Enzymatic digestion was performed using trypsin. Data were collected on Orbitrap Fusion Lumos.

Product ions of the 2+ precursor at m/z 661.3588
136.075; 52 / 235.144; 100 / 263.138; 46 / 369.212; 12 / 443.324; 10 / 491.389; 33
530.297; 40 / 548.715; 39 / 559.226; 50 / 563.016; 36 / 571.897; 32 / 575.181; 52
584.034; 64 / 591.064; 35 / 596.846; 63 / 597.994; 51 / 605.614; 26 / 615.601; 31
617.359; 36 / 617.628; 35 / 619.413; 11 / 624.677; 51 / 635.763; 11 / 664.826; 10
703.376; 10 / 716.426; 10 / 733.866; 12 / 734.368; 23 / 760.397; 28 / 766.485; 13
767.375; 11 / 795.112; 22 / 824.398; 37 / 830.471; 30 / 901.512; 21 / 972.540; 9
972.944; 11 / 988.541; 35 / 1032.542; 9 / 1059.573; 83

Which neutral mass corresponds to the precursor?
M = (m/z − 1.00728) × 2 = 1320.703 Da.

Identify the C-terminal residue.
Lysine, symbol K.

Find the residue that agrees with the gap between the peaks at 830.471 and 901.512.
The spacing comes out at 71.041. That corresponds to alanine (A), residue mass 71.037.

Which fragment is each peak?
mz,ion
136.075,immonium Y
235.144,a2+
263.138,b2+
530.297,y11++
617.359,y6+
716.426,y7+
830.471,y8+
901.512,y9+
988.541,y10+
1059.573,y11+

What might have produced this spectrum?
YVASANVSGNLVK
Match confidence: 0.99
Close rivals: none

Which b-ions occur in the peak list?
b2.

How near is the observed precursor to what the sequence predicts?
The mass error is -0.5 ppm, as the calculated m/z is 661.3592.

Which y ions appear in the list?
y6, y7, y8, y9, y10 and y11.

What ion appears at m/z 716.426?
The signal at m/z 716.426 corresponds to y7+, namely the last 7 residues (VSGNLVK), charge 1+.